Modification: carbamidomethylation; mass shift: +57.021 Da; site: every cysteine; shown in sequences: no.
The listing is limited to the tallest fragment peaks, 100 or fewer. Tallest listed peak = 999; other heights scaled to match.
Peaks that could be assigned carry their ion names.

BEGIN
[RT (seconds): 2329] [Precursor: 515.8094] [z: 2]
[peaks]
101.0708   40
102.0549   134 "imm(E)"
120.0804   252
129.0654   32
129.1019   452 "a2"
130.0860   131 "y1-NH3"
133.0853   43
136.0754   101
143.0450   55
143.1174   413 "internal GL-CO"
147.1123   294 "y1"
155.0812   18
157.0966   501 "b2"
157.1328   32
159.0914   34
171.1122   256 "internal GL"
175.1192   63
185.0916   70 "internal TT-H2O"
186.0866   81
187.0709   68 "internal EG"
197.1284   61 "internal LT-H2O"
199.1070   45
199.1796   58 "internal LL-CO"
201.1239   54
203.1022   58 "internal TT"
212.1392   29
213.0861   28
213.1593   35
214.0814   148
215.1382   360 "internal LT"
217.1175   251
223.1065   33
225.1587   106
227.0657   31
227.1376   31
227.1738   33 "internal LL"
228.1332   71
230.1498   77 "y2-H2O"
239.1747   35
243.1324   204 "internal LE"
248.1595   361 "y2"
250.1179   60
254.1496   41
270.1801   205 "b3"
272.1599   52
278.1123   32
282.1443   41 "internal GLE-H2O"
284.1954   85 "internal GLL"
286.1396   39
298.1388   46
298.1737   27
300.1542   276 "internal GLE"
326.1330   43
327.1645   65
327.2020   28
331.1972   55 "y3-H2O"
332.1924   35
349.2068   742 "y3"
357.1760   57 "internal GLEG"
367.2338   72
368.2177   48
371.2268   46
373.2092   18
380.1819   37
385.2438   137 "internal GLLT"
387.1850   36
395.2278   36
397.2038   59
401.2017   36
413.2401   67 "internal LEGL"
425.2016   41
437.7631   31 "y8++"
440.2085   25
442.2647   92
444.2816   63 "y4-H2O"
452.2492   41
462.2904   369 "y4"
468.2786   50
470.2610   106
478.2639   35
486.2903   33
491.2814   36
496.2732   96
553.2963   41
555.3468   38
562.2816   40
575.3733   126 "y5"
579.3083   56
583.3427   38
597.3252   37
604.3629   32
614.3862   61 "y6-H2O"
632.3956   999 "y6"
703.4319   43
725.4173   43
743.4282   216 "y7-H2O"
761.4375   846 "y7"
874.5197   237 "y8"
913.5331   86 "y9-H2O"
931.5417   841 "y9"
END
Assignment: VGLEGLLTTK
Match probability: 99%
Alternative assignments: -
PTMs: none
Elemental formula: C46H83N11O15
Theoretical neutral mass: 1029.6070 Da
Protein: Delta-1-pyrroline-5-carboxylate synthase (ALDH18A1, P54886)
Residues: 752-761
Species: Homo sapiens

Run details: The sample analysed here came from Homo sapiens. The sample: run type: fraction series; strain: MHCC97H; material: cells; health: hepatocellular carcinoma; method: Q Exactive, data-dependent LC-MS/MS. The technique used to fragment the peptides was HCD.